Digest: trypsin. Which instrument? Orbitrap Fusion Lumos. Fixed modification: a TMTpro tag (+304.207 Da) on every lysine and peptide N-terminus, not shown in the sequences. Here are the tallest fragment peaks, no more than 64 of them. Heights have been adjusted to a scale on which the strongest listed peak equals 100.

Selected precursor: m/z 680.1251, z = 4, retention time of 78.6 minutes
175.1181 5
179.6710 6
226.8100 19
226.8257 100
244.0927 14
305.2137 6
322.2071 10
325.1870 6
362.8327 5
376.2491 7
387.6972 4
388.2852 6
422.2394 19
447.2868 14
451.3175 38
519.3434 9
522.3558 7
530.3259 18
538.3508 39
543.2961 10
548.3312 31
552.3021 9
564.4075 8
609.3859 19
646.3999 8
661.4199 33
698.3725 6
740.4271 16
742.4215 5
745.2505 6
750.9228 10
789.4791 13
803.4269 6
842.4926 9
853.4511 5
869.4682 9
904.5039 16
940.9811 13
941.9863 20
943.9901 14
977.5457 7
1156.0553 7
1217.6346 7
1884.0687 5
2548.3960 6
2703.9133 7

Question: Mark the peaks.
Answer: y_1 451.32 | y_2 538.35 | y_3 609.39 | y_4 740.43 | y_5 869.47 | y_11^2+ 750.92 | b_1 376.25 | b_2 447.29 | b_3 548.33 | b_4 661.42 | b_5 789.48 | b_6 904.50 | b_10 1217.63 | b_3-H2O 530.33 | int(QD) 244.09 | int(PLN) 325.19 | int(PPLN) 422.24 | intact tag 305.21

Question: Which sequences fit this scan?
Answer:
1. AATLQDQAGGPPLNPIEMASK, very strong

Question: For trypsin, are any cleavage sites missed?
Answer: Missed sites: 0.

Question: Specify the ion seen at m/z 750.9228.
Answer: The ion y_11^2+ accounts for m/z 750.9228: the last 11 residues (PPLNPIEMASK), charge 2+.

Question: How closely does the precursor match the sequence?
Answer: The error is -0.1 ppm, given a calculated m/z of 680.1252.